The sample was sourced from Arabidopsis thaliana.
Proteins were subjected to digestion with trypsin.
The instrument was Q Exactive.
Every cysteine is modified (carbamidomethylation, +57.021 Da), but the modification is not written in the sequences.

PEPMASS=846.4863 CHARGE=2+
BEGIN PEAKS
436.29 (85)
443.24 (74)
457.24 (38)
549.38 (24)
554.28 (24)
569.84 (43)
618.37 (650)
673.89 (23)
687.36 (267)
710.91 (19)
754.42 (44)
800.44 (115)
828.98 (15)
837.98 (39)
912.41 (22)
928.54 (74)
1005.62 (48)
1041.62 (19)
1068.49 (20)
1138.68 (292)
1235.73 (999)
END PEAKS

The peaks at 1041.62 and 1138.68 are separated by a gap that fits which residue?
Gap of 97.06 observed, consistent with residue mass 97.05 for proline (P).

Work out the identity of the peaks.
443.24 (y4), 687.36 (y6 +PF), 800.44 (y7 +L), 928.54 (y8 +K), 1041.62 (y9 +L), 1138.68 (y10 +P), 569.84 (y10²⁺), 1235.73 (y11 +P), 618.37 (y11²⁺), 710.91 (y13²⁺ +GQ), 754.42 (y14²⁺ +S), 457.24 (b5), 1005.62 (b10), 673.89 (b13²⁺ +PFP), 837.98 (precursor-NH3²⁺), 436.29 (int(PPLK)), 549.38 (int(PPLKL))

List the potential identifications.
ALSGQPPLKLPFPGNR
How sure: secure, 99%

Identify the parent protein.
Probable plastid-lipid-associated protein 3, chloroplastic (PAP3, O82291), residues 325 to 340.

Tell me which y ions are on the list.
y4, y6, y7, y8, y9, y10, y11, y13 and y14.